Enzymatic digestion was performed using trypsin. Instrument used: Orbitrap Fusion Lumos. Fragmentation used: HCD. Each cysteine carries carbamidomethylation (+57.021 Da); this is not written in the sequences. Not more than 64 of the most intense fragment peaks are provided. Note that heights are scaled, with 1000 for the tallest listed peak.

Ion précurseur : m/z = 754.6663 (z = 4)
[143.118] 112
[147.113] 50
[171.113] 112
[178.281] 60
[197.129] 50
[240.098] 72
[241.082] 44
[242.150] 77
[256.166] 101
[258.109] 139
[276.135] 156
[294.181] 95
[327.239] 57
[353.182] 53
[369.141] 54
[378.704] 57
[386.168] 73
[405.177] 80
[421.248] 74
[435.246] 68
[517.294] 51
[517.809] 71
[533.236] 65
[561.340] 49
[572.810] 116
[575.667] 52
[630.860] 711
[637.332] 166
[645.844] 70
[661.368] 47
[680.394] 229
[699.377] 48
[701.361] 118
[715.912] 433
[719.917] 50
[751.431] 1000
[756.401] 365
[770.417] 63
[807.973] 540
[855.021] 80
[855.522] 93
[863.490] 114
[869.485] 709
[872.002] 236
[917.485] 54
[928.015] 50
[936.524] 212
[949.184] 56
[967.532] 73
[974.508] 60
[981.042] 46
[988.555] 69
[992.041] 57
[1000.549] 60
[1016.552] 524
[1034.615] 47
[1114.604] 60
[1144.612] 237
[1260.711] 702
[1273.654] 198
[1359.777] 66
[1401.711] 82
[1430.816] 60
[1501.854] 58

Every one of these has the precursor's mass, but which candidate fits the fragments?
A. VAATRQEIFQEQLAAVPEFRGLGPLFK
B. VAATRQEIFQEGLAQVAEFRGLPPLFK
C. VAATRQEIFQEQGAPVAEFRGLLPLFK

Pick A, VAATRQEIFQEQLAAVPEFRGLGPLFK. Counting the matched b and y ions gives 31 for A, 19 for B and 20 for C.

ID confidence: very strong
Peak identities:
143.118 a2
147.113 y1
171.113 b2
197.129 VP internal
240.098 QE-18 internal
242.150 b3
256.166 LAA internal
258.109 QE internal
276.135 FQ internal
294.181 y2
378.704 b7^2
386.168 QEQ internal
405.177 FQE internal
435.246 b8^2
517.809 y9^2
533.236 FQEQ internal
561.340 y5
572.810 b10^2
630.860 y11^2
637.332 b11^2
680.394 y12^2
701.361 b12^2
715.912 y13^2
751.431 y14^2
756.401 b7
807.973 y15^2
863.490 y16-17^2
869.485 b8
872.002 y16^2
928.015 y17-17^2
936.524 y17^2
949.184 y25^3
988.555 a9
992.041 y18-17^2
1000.549 y18^2
1016.552 b9
1034.615 y9
1144.612 b10
1260.711 y11
1273.654 b11
1359.777 y12
1401.711 b12
1430.816 y13
1501.854 y14